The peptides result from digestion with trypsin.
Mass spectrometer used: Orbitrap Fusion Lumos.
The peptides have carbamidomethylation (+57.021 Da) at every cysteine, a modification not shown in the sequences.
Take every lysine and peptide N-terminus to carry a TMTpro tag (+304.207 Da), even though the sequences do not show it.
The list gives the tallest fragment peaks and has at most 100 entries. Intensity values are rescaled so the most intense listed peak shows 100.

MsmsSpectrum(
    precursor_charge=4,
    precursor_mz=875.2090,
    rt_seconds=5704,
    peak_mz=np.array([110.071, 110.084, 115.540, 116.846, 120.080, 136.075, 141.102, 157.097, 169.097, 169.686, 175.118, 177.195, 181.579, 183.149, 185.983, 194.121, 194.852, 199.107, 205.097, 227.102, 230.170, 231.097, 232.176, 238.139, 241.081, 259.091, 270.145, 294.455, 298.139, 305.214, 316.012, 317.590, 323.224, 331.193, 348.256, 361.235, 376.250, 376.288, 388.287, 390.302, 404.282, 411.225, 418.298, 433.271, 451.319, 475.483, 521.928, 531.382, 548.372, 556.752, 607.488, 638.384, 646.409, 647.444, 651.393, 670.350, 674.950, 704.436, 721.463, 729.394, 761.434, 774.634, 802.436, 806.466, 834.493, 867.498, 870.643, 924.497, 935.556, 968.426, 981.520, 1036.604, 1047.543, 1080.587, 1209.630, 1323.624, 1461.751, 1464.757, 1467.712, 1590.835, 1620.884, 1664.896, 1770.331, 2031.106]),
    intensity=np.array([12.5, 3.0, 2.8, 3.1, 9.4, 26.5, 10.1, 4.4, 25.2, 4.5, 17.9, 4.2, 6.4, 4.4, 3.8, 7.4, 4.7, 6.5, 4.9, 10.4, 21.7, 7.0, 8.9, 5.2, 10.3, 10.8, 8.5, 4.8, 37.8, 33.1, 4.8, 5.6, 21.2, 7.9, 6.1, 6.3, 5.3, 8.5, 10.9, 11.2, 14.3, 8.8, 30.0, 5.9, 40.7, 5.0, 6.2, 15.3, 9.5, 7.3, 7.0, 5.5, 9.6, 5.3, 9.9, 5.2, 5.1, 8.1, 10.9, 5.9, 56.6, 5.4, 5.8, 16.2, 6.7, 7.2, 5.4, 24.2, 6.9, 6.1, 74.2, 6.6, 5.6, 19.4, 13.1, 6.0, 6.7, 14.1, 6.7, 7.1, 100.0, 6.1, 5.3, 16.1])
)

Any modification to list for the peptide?
No, none.

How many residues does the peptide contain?
Peptide length = 26 residues.

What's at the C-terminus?
R (arginine).

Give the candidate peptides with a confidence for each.
LIDDYGVEEEPAELPEGTSLTVDNKR (prob. 0.99)

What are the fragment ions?
175.118 y1 | 721.463 y3 | 361.235 y3++ | 935.556 y5 | 1036.604 y6 | 1620.884 y12 | 2031.106 y16 | 418.298 b1 | 531.382 b2 | 646.409 b3 | 761.434 b4 | 924.497 b5 | 981.520 b6 | 1080.587 b7 | 1209.630 b8 | 1467.712 b10 | 704.436 y3-NH3 | 802.436 y12-NH3++ | 390.302 a1 | 141.102 int PA-CO | 157.097 int GV | 169.097 int PA | 199.107 int EP-CO | 227.102 int EP | 231.097 int EE-CO | 241.081 int EE-H2O | 259.091 int EE | 298.139 int EPA | 411.225 int PAEL | 136.075 imm. Y | 305.214 whole tag

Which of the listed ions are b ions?
b1, b2, b3, b4, b5, b6, b7, b8 and b10.

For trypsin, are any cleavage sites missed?
Yes; the enzyme missed 1, after K25.